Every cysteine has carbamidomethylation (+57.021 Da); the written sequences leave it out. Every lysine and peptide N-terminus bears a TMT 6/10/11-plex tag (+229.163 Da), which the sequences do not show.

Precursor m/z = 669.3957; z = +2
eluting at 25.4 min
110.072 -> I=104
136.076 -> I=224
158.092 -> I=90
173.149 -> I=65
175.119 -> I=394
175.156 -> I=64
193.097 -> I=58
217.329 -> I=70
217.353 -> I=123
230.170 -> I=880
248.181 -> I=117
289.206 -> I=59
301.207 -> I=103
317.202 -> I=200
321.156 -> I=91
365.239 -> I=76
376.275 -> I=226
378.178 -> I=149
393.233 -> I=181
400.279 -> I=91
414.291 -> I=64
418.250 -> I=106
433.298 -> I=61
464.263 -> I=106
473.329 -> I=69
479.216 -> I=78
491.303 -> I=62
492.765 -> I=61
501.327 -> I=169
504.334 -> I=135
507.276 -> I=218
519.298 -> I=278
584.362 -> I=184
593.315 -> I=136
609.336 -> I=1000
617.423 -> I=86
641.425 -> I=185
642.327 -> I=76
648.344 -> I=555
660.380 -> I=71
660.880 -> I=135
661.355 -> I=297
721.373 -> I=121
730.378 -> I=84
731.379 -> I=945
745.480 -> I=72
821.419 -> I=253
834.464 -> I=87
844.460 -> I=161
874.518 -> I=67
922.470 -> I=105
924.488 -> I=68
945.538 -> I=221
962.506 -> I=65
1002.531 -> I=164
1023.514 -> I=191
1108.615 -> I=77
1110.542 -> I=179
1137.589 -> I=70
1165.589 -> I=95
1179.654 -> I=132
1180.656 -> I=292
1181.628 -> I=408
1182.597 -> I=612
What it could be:
  YAEQIQK - 0.99
Mods: only the fixed ones
Monoisotopic mass: 1336.7756 Da
Intensity explained: 24%
Backbone bonds with an ion: 6 of 6
Species: Rattus norvegicus
Residues the ladder does not order: none
Peak assignments:
230.170,whole tag
376.275,y1
136.076,Imm-Y
945.538,y6
393.233,b1
593.315,b3
660.880,precursor-NH3^2+
504.334,y2
721.373,b4
464.263,b2
834.464,b5
617.423,y3
365.239,a1
745.480,y4
660.380,precursor-H2O^2+
874.518,y5
962.506,b6

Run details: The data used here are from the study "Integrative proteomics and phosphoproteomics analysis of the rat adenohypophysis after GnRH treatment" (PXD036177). Species: Rattus norvegicus. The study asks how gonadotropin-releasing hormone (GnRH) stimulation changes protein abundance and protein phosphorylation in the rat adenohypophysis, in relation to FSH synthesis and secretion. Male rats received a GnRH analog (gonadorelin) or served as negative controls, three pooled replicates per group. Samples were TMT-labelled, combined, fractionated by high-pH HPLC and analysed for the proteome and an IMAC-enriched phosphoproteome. The sample: material: adenohypophysis; multiplexed conditions: negative control and GnRH (gonadorelin) treated. Digest: trypsin. The mass spectrometer used was Q Exactive HF, with HCD as the fragmentation method.